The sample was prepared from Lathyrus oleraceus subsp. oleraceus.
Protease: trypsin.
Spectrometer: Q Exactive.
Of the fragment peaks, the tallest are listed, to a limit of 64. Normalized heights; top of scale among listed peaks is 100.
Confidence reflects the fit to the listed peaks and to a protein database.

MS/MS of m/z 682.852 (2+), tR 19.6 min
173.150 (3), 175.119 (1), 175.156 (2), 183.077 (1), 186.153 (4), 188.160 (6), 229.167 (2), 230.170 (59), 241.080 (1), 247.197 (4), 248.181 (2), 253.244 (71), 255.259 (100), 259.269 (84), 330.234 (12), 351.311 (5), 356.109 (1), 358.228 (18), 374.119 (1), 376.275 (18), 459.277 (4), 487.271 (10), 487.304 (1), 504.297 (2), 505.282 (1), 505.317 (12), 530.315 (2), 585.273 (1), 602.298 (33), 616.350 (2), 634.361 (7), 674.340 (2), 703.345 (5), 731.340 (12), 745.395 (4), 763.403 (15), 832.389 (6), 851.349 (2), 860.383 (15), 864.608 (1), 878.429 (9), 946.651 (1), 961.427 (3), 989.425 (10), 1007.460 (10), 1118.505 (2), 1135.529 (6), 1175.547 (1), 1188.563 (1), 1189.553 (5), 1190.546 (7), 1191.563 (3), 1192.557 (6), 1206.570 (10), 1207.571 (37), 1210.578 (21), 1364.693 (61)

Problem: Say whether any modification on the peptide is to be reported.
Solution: Yes. What should be reported: a TMT 6/10/11-plex tag on the N-terminus and a TMT 6/10/11-plex tag on K7.

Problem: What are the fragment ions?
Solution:
* 376.275 = y1
* 505.317 = y2
* 634.361 = y3
* 763.403 = y4
* 878.429 = y5
* 358.228 = b1
* 487.271 = b2
* 602.298 = b3
* 731.340 = b4
* 860.383 = b5
* 989.425 = b6
* 487.304 = y2-H2O
* 616.350 = y3-H2O
* 745.395 = y4-H2O
* 585.273 = b3-NH3
* 330.234 = a1
* 459.277 = a2
* 703.345 = a4
* 832.389 = a5
* 961.427 = a6
* 674.340 = p-NH3^2
* 1364.693 = p
* 356.109 = int(EDE-H2O)
* 374.119 = int(EDE)
* 230.170 = tag ion

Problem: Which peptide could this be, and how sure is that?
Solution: (+229.16)-QEDEEEK(+229.16) - 0.99

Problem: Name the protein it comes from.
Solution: Convicilin (CVCB, P13919, Pisum sativum), residues 99 to 105; it is shared, with other genes numbering 2.

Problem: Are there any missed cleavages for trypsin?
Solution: Count: 0.

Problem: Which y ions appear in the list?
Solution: y1, y2, y3, y4 and y5.